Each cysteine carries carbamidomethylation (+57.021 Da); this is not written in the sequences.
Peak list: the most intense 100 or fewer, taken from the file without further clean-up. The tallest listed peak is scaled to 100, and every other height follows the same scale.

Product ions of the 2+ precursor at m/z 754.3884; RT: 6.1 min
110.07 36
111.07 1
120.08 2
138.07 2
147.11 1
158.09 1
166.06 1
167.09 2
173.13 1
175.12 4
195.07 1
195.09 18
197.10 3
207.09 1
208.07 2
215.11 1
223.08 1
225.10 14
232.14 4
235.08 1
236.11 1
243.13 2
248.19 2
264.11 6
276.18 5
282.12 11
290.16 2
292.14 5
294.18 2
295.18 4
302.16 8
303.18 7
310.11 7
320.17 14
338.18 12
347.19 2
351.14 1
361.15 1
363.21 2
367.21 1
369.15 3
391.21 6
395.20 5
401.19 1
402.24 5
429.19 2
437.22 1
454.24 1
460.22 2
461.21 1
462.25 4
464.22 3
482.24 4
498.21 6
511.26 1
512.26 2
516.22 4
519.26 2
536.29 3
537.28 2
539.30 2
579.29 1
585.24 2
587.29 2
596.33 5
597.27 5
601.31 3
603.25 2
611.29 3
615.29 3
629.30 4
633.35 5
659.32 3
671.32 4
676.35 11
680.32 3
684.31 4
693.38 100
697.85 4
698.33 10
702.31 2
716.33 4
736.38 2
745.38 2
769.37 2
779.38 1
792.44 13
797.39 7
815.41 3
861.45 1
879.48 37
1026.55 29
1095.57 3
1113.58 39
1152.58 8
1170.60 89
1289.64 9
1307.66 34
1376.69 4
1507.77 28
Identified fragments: 175.12 -> y1 +R; 232.14 -> y2 +G; 303.18 -> y3 +A; 402.24 -> y4 +V; 539.30 -> y5 +H; 596.33 -> y6 +G; 693.38 -> y7 +P; 347.19 -> y7 2+; 792.44 -> y8 +V; 879.48 -> y9 +S; 1026.55 -> y10 +F; 1113.58 -> y11 +S; 1170.60 -> y12 +G; 1307.66 -> y13 +H; 697.85 -> y14 2+ +S; 338.18 -> b3 +ISH; 395.20 -> b4 +G; 482.24 -> b5 +S; 629.30 -> b6 +F; 716.33 -> b7 +S; 815.41 -> b8 +V; 158.09 -> y1-NH3; 215.11 -> y2-NH3; 676.35 -> y7-NH3; 1095.57 -> y11-H2O; 1152.58 -> y12-H2O; 1289.64 -> y13-H2O; 1376.69 -> y14-H2O; 320.17 -> b3-H2O; 464.22 -> b5-H2O; 611.29 -> b6-H2O; 698.33 -> b7-H2O; 797.39 -> b8-H2O; 173.13 -> a2; 367.21 -> a4; 601.31 -> a6; 745.38 -> parent-H2O 2+; 1507.77 -> parent; 167.09 -> internal HG-CO; 195.09 -> internal HG; 197.10 -> internal SH-CO; 207.09 -> internal SH-H2O; 225.10 -> internal SH; 264.11 -> internal SHG-H2O; 282.12 -> internal SHG; 292.14 -> internal PGH; 369.15 -> internal SHGS; 391.21 -> internal VPGH; 429.19 -> internal HGSF; 462.25 -> internal PGHVA; 519.26 -> internal PGHVAG; 110.07 -> imm(H); 120.08 -> imm(F); 111.07 -> imm(H) isotope
Candidates, best first: {"ISHGSFSVPGHVAGR": "99%"}
PTMs: none; Calculated monoisotopic mass: 1506.7692 Da; Error: -4.6 ppm; Intensity explained: 85%; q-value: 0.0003; Order not shown by the fragments: none

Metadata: The protein sample was treated with trypsin for digestion. Spectrometer: Orbitrap Fusion Lumos.